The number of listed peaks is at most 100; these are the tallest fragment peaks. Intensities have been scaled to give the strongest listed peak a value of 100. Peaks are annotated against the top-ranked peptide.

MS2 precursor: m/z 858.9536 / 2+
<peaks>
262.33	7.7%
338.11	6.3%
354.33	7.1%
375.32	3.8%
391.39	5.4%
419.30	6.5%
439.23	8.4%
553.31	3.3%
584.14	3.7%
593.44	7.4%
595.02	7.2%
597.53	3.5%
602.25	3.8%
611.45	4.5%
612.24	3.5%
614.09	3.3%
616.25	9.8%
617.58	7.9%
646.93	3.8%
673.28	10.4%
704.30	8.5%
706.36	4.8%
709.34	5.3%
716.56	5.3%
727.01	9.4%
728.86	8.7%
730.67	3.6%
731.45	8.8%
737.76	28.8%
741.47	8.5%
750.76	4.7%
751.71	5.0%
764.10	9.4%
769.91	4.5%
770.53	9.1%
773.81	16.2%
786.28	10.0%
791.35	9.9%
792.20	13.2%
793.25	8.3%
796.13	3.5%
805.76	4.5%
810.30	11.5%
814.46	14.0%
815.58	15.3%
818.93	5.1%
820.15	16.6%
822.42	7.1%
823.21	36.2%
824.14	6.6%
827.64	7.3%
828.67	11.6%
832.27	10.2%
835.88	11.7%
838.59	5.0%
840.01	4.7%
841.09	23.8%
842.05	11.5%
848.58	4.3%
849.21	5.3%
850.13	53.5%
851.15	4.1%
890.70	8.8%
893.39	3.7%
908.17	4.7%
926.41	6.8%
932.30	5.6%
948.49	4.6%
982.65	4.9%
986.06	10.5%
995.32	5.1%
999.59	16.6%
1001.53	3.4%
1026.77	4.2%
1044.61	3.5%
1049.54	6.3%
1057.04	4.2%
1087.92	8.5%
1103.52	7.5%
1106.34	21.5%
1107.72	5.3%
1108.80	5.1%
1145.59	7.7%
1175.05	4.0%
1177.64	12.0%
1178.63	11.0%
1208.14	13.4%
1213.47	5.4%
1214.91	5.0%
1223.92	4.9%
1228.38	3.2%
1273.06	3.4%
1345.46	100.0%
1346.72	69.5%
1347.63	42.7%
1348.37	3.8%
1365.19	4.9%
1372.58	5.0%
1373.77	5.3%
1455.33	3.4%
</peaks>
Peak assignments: y6 = 704.30 | y7 = 791.35 | y10 = 1106.34 | y11 = 1177.64 | y13 = 1345.46 | y13²⁺ = 673.28 | y16²⁺ = 823.21 | b10 = 926.41 | b13 = 1213.47 | y16-H2O²⁺ = 814.46 | b9-NH3 = 810.30 | b11-H2O = 995.32 | parent-H2O²⁺ = 850.13 | y11 isotope = 1178.63
Interpretation: ATAKPAASEVSSILESR
How sure: highly likely
Calculated mass: 1715.9054 Da
Precursor error: -7.4 ppm
Intensity explained: 30%
Bond coverage: 7 of 16
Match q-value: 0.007
Organism: Serendipita vermifera
Specificity: one end was not made by the enzyme
Order taken from the database: T2-K4, P5-A6, S8-V10, S12-I13, L14-R17

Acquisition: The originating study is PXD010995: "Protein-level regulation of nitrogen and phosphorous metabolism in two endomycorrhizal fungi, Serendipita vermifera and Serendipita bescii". The analysed material came from Serendipita vermifera MAFF 305830. Sample conditions: method: 2D LC-MS/MS, LTQ Orbitrap. Digestion protease: trypsin. Fragment m/z values are accurate only to about 0.5.